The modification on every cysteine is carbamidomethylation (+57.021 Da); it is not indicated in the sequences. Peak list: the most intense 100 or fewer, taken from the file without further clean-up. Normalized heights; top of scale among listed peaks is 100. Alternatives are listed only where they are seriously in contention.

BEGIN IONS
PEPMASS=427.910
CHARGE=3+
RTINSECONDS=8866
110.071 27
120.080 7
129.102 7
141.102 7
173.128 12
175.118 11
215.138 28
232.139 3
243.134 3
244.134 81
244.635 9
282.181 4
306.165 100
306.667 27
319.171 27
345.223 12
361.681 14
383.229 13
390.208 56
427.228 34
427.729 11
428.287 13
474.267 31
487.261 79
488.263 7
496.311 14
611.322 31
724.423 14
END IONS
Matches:
#1 TPLALLDAPASGR [very strong, 99%]
Modifications: none; Intensity explained: 46%; Source protein: Phosphoribosylformylglycinamidine synthase (purL, Q88P16); Location: 699-711; Species: Pseudomonas putida; Order not shown by the fragments: T1-A4, L6-D7
Ions assigned:
ion	m/z
y1	175.12
y2	232.14
y3	319.17
y4	390.21
y5	487.26
y5(2+)	244.13
b4	383.23
b5	496.31
b7	724.42
internal PLA	282.18
y5(2+) isotope	244.64
y5 isotope	488.26

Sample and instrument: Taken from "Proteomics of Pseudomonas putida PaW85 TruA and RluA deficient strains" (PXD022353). The sample derives from Pseudomonas putida KT2440. Conditions of this sample: strain: PaW85 (KT2440 isogenic); material: whole cells; genotype: truA deletion; medium: M9 glucose + casamino acids; time: mid-log phase. Digested with trypsin. The instrument in this experiment was LTQ Orbitrap XL.